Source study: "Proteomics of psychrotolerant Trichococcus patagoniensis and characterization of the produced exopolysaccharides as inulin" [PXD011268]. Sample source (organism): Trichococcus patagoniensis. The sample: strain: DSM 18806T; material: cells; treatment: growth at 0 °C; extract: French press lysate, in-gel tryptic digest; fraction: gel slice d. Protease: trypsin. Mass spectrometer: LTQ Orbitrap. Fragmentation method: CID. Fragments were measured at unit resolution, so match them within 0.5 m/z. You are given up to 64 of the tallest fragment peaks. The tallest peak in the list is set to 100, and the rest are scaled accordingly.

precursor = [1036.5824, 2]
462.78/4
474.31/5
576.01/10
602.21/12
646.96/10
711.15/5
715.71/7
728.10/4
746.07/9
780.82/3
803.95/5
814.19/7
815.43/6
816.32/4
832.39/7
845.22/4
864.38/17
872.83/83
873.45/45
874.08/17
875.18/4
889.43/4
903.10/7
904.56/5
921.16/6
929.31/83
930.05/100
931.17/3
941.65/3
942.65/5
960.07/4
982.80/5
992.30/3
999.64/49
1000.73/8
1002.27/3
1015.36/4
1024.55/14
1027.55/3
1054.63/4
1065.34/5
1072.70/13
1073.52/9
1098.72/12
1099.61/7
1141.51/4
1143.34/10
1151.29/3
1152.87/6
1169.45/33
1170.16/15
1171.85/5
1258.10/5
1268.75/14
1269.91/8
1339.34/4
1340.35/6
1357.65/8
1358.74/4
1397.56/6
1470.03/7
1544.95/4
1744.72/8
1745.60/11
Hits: {"VDIPSYEVAVGQVIGLREK": 0.99}
PTMs: none | Elemental formula: C93H154N24O29 | Monoisotopic mass: 2071.1314 Da | Precursor error: +9.1 ppm | Measured neutral mass: 2071.150 Da | Stretches of unproven order: V1-D2, P4-E7, Q12-V13, G15-K19
Ions assigned: y17++ at 929.31; y16++ at 872.83; y9 at 999.64; y11 at 1169.45; y12 at 1268.75; y10 at 1098.72; y5 at 602.21; y16 at 1744.72; y9 isotope at 1000.73; b13 at 1357.65; y12 isotope at 1269.91; y10 isotope at 1099.61; y8 at 942.65; b13 isotope at 1358.74; precursor-H2O++ at 1027.55